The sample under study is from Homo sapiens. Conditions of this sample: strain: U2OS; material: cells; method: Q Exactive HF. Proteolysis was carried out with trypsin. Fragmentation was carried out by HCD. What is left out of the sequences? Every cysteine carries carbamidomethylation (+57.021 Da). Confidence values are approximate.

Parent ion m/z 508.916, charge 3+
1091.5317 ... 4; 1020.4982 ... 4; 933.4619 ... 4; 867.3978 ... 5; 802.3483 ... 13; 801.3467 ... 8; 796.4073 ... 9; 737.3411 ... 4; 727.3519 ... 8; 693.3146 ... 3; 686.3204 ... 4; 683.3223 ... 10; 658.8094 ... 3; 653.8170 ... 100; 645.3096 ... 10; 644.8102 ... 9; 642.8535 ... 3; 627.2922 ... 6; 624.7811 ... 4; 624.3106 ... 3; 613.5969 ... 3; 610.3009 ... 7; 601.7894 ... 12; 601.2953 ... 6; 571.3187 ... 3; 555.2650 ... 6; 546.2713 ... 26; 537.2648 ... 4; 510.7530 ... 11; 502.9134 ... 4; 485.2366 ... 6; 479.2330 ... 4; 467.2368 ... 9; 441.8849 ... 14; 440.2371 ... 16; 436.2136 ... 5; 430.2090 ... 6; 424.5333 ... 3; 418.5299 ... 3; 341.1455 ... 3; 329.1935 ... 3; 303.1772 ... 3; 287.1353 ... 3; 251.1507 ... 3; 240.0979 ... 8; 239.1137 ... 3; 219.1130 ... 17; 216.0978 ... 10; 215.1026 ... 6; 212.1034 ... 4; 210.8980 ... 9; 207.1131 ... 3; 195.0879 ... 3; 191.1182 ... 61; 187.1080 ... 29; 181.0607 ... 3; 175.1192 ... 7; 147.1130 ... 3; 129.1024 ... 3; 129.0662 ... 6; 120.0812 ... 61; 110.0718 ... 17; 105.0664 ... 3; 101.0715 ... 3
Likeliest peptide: AFSQASHLQDHQR (99%)
Monoisotopic mass: 1523.7229 Da
Bond coverage: 12 of 12
Protein match: Zinc finger protein 226 (ZNF226, Q9NYT6)
Neutral mass: 1523.726 Da
Annotation: {"immonium Q": 101.0715, "immonium H": 110.0718, "immonium F": 120.0812, "y1": 175.1192, "a2": 191.1182, "int. SQ": 216.0978, "b2": 219.1130, "int. HL": 251.1507, "int. SQA": 287.1353, "y2": 303.1772, "y11+++": 436.2136, "y3": 440.2371, "y7++": 467.2368, "y12+++": 485.2366, "prec-H2O+++": 502.9134, "y8++": 510.7530, "y9-H2O++": 537.2648, "y9++": 546.2713, "y4": 555.2650, "y10-H2O++": 601.2953, "y10-NH3++": 601.7894, "y10++": 610.3009, "y11-H2O++": 644.8102, "y11-NH3++": 645.3096, "y11++": 653.8170, "y5": 683.3223, "y12++": 727.3519, "y6": 796.4073, "y7": 933.4619, "y8": 1020.4982, "y9": 1091.5317}